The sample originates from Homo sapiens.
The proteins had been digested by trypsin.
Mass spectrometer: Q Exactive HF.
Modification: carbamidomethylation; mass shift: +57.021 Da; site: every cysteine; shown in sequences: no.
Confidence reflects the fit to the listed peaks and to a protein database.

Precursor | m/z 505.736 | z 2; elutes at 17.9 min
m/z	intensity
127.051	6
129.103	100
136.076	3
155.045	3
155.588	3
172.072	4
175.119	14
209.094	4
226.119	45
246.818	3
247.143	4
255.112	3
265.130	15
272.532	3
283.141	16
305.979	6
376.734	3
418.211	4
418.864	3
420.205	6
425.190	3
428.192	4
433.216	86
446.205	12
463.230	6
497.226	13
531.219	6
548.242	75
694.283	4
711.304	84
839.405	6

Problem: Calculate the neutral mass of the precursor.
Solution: 1009.457 Da, i.e. (m/z − 1.00728) × 2.

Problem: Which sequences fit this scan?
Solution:
  GNKYDGSNR (very strong, 99%)

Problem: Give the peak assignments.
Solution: 433.216 (y4); 711.304 (y6); 548.242 (y5); 283.141 (b3-NH3); 175.119 (y1); 497.226 (precursor-NH3²⁺); 446.205 (b4-NH3); 420.205 (y7²⁺); 463.230 (b4); 531.219 (y5-NH3); 839.405 (y7); 172.072 (b2); 694.283 (y6-NH3); 136.076 (Y immonium); 155.045 (b2-NH3)